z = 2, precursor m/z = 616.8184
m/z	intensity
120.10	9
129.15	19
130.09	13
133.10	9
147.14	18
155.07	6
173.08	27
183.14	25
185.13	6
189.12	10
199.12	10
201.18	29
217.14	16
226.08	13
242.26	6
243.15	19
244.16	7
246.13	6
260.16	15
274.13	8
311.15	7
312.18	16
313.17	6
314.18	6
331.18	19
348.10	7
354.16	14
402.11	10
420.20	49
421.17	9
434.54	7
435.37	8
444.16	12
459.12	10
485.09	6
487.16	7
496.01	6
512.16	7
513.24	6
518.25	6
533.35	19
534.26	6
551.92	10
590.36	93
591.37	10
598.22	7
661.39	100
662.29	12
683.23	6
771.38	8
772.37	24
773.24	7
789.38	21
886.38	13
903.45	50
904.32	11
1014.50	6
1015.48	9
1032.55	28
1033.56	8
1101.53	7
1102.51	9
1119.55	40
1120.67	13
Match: ISENQAGLC[+57.0215]LK
Estimated probability: 99%
PTMs: carbamidomethylation on C9
Calculated mass: 1231.6231 Da
Error: -0.7 ppm
Intensity explained: 75%
Observed mass: 1231.622 Da
Order not fixed by the main ion series: none
Interpreted peaks: {"129.15": "y1-H2O", "147.14": "y1", "173.08": "a2", "183.14": "b2-H2O", "201.18": "b2", "242.26": "y2-H2O", "243.15": "y2-NH3", "260.16": "y2", "312.18": "b3-H2O", "331.18": "y6²⁺", "420.20": "y3", "421.17": "y3 M+1", "444.16": "b4", "533.35": "y4", "534.26": "y4 M+1", "590.36": "y5", "591.37": "y5 M+1", "661.39": "y6", "662.29": "y6 M+1", "683.23": "b7-NH3", "771.38": "y7-H2O", "772.37": "y7-NH3", "773.24": "y7-NH3 M+1", "789.38": "y7", "903.45": "y8", "904.32": "y8 M+1", "1014.50": "y9-H2O", "1015.48": "y9-NH3", "1032.55": "y9", "1033.56": "y9 M+1", "1101.53": "y10-H2O", "1102.51": "y10-NH3", "1119.55": "y10", "1120.67": "y10 M+1"}

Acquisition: Source species: Plasmodium berghei anka. Low-resolution MS/MS; allow 0.5 m/z on fragment masses.